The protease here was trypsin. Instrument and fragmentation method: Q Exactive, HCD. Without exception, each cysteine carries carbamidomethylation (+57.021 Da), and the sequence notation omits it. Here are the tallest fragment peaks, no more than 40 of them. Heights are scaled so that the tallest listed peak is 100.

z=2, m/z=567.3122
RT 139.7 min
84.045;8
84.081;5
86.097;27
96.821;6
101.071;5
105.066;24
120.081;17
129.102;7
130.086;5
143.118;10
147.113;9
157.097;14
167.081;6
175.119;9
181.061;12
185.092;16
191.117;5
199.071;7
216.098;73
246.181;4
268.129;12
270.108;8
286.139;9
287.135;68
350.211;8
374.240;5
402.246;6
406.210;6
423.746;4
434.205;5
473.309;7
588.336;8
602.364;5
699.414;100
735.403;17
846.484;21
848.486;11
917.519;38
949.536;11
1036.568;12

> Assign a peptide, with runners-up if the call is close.
PSTLFDVQVK
Probability correct: 99%

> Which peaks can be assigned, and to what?
  84.05 Q-NH3 immonium
  84.08 K-NH3 immonium
  86.10 L/I immonium
  101.07 Q immonium
  120.08 F immonium
  129.10 y1-H2O
  130.09 y1-NH3
  147.11 y1
  157.10 a2
  167.08 b2-H2O
  185.09 b2
  246.18 y2
  268.13 b3-H2O
  286.14 b3
  374.24 y3
  473.31 y4
  588.34 y5
  735.40 y6
  848.49 y7
  949.54 y8
  1036.57 y9